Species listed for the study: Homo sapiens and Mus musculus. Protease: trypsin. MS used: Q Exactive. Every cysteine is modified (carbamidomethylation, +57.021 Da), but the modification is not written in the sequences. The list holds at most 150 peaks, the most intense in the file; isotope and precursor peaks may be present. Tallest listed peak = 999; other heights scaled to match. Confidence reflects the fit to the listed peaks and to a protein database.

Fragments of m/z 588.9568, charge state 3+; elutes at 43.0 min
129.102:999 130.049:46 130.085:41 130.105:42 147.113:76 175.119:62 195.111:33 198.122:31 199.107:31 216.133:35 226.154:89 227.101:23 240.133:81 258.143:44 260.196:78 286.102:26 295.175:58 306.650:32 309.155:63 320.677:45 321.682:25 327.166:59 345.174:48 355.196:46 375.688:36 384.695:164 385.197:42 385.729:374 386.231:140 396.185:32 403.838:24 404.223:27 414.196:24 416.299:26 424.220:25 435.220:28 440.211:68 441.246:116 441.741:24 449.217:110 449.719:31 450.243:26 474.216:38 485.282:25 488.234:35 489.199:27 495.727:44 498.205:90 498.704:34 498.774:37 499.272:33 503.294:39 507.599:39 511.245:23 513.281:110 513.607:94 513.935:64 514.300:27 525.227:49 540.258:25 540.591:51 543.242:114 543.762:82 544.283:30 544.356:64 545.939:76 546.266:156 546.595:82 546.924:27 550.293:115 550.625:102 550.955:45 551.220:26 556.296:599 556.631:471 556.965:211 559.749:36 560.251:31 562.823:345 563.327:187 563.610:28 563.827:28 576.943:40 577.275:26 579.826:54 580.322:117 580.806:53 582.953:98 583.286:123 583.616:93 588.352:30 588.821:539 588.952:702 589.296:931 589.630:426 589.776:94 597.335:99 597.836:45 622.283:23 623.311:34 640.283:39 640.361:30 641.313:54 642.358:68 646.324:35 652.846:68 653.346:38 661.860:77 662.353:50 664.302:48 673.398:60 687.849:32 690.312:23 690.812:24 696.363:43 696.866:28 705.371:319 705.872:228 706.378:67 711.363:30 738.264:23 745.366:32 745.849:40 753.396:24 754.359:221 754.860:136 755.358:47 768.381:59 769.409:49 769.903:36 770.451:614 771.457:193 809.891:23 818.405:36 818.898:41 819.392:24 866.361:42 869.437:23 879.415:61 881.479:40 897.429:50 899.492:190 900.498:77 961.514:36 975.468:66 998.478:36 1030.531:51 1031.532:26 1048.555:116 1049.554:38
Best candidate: GEEGH[+15.9949]DPKEPEQLRK - 0.65
Peak assignments: 129.102 -> y1-H2O+; 130.085 -> y1-NH3+; 130.105 -> y1-H2O+ isotope; 147.113 -> y1+; 355.196 -> internal PKE; 385.729 -> y6++; 386.231 -> y6++ isotope; 416.299 -> y3+; 441.246 -> y7-H2O++; 441.741 -> y7-NH3++; 489.199 -> b9-H2O++; 498.205 -> b9++; 498.704 -> b9++ isotope; 514.300 -> y8++; 544.356 -> y4+; 562.823 -> y9++; 563.327 -> y9++ isotope; 563.827 -> y9++ 2nd isotope; 582.953 -> precursor-H2O+++; 583.286 -> precursor-H2O+++ isotope; 583.616 -> precursor-H2O+++ 2nd isotope; 588.952 -> precursor+++; 673.398 -> y5+; 738.264 -> b7+; 770.451 -> y6+; 771.457 -> y6+ isotope; 866.361 -> b8+; 881.479 -> y7-H2O+; 899.492 -> y7+; 900.498 -> y7+ isotope